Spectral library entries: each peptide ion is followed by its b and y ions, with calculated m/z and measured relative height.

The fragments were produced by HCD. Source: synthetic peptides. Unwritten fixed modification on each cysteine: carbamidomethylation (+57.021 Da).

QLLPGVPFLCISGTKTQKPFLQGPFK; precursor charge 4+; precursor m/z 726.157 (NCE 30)
147.1128 | 22 (y1)
242.1499 | 95 (b2)
355.2340 | 94 (b3)
391.2340 | 5 (y3)
448.2554 | 27 (y4)
467.2633 | 12 (y8^2)
531.3107 | 3 (y9^2)
576.3140 | 7 (y5)
608.3766 | 18 (b6)
689.3871 | 13 (b19^3)
689.3981 | 13 (y6)
733.0661 | 4 (y19^3)
738.4099 | 6 (b20^3)
765.4171 | 100 (y20^3)
788.9459 | 14 (y14^2)
798.4398 | 6 (y21^3)
817.4470 | 6 (y22^3)
832.4620 | 72 (y15^2)
836.4665 | 19 (y7)
849.7979 | 46 (y23^3)
889.0040 | 35 (y16^2)
933.5193 | 70 (y8)
969.0193 | 65 (y17^2)
1025.5613 | 43 (y18^2)
1061.6143 | 13 (y9)
1099.0956 | 12 (y19^2)
1147.6219 | 95 (y20^2)
1225.6669 | 6 (y22^2)

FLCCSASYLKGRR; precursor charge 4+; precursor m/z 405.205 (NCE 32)
130.0854 | 3 (y3^3)
175.1190 | 27 (y1)
194.6244 | 1 (y3^2)
258.6719 | 8 (y4^2)
261.1598 | 14 (b2)
264.8328 | 2 (y6^3)
293.8435 | 2 (y7^3)
315.2139 | 24 (y5^2)
331.2201 | 1 (y2)
388.2415 | 11 (y3)
396.7456 | 28 (y6^2)
399.8767 | 1 (y10^3)
421.1904 | 17 (b3)
440.2616 | 100 (y7^2)
453.2203 | 2 (y11^3)
475.7802 | 40 (y8^2)
516.3365 | 7 (y4)
519.2961 | 38 (y9^2)
581.2211 | 2 (b4)
599.3115 | 20 (y10^2)
629.4205 | 3 (y5)
668.2531 | 1 (b5)
679.3268 | 9 (y11^2)
792.4839 | 1 (y6)
879.5159 | 1 (y7)

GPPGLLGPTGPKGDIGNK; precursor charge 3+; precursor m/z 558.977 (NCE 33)
131.0815 | 12 (y2^2)
147.1128 | 79 (y1)
155.0815 | 100 (b2)
216.1343 | 13 (y4^2)
252.1343 | 12 (b3)
261.1557 | 23 (y2)
318.1772 | 39 (y3)
414.7323 | 18 (y8^2)
422.2398 | 31 (b5)
431.2613 | 100 (y4)
443.2431 | 8 (y9^2)
542.2933 | 34 (y11^2)
570.8040 | 96 (y12^2)
603.3097 | 31 (y6)
622.8353 | 17 (b14^2)
627.3461 | 48 (y13^2)
712.3988 | 13 (y15^2)
760.9252 | 44 (y16^2)
828.4574 | 21 (y8)
885.4789 | 27 (y9)
1083.5793 | 23 (y11)
1140.6007 | 25 (y12)